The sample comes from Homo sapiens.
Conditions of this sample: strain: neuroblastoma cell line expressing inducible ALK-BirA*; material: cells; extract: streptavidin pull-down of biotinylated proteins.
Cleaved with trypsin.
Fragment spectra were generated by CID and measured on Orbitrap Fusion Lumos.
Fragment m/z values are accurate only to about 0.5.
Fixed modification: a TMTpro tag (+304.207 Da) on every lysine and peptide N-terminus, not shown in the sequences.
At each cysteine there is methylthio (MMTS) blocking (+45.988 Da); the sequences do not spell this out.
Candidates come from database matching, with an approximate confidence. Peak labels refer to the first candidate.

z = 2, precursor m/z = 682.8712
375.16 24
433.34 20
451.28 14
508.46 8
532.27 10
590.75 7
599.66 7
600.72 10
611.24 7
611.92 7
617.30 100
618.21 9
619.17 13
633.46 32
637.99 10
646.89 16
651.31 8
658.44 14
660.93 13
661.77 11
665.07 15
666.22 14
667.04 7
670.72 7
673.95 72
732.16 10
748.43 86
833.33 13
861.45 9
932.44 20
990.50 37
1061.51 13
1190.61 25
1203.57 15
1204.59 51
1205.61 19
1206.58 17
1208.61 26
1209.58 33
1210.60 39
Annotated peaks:
375.16	y3
617.30	y5
833.33	y7
932.44	y8
433.34	b1
532.27	b2
633.46	b3
748.43	b4
861.45	b5
990.50	b6
1061.51	b7
1190.61	b8
673.95	parent-18(2+)
618.21	y5 M+1
Possible peptides:
* QVTDLEAER	99%
PTMs: only the fixed ones; Calculated monoisotopic mass: 1363.7268 Da; Bond coverage: 8 of 8; Protein: TNFAIP3-interacting protein 1 (TNIP1, Q15025); Protein positions: 348-356; Neutral mass: 1363.728 Da; Stretches of unproven order: none